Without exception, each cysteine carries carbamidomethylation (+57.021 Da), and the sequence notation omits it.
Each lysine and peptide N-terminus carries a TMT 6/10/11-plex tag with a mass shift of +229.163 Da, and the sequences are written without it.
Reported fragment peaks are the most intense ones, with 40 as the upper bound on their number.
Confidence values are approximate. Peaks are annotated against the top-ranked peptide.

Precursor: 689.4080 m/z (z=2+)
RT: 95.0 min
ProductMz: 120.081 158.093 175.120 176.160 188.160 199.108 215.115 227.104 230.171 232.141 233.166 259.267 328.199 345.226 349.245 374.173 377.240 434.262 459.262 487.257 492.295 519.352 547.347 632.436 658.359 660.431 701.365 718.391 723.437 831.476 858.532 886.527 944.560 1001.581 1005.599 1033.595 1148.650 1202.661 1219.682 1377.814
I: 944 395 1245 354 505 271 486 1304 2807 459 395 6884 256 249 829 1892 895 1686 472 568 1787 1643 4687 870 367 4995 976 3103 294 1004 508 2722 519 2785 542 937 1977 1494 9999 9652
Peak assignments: [(1377.814, "prec"), (660.431, "b4"), (547.347, "b3"), (718.391, "y6"), (230.171, "intact tag"), (1001.581, "y9"), (886.527, "b6"), (374.173, "int PEF"), (492.295, "y4"), (434.262, "b2"), (519.352, "a3"), (227.104, "int PE"), (175.120, "y1"), (831.476, "y7"), (701.365, "y6-NH3"), (120.081, "immonium F"), (1033.595, "b7"), (377.240, "b1"), (632.436, "a4"), (349.245, "a1"), (487.257, "int IPEF"), (1005.599, "a7"), (944.560, "y8"), (858.532, "a6"), (215.115, "y2-NH3"), (232.141, "y2"), (158.093, "y1-NH3"), (199.108, "int PE-CO"), (328.199, "y3-NH3"), (345.226, "y3")]
Top hit: FGLIPEFIGR [near certain, 99%]
Modifications: only the fixed ones | Share of listed intensity explained: 69% | Cleavages seen: 8 of 9 | Protein match: ATP-dependent Clp protease ATP-binding subunit ClpX (clpX, P50866)

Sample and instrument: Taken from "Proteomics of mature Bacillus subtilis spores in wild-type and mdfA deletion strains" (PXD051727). Sample source (organism): Bacillus subtilis PY79. Sample conditions: strain: PY79; material: mature spores; extract: high pH reversed-phase peptide fraction; fraction: 8. Proteolysis: trypsin. MS used: Orbitrap Fusion.